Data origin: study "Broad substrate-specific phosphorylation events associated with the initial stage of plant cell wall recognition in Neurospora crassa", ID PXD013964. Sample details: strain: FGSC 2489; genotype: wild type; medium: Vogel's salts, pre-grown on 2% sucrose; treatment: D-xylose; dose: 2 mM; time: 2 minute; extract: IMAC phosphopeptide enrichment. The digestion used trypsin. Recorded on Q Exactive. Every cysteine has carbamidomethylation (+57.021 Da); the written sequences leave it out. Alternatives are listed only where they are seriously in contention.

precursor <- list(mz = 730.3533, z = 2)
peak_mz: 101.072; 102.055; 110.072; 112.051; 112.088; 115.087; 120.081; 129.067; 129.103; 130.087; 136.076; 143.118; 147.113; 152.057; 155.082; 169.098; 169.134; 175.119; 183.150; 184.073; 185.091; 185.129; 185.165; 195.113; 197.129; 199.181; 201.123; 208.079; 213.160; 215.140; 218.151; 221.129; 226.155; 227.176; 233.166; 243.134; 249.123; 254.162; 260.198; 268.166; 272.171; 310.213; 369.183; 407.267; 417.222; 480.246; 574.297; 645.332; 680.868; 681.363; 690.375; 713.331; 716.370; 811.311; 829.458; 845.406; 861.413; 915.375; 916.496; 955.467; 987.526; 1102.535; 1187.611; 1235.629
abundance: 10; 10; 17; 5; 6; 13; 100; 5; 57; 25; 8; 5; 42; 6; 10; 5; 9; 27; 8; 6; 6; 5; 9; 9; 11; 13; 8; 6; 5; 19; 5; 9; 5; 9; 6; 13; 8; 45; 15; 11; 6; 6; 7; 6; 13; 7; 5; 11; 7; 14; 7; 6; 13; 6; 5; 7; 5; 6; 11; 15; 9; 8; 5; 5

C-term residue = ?
K (lysine).

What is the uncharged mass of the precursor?
With 1.00728 as the proton mass, (m/z − 1.00728) × 2 = 1458.692 Da.

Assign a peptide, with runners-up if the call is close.
  RPS(+79.97)NEFIEFLK | near certain, 99%

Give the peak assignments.
ion	m/z
y1	147.113
y2	260.198
y3	407.267
b2	254.162
b6	811.311
y1-H2O	129.103
y1-NH3	130.087
b8-H3PO4	955.467
b9-H3PO4	1102.535
precursor-H3PO4^2+	681.363
immonium E	102.055
immonium R-NH3	112.088
immonium F	120.081

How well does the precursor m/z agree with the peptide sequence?
Referenced to the computed m/z of 730.3527, the error is +0.8 ppm.

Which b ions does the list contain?
b2 and b6.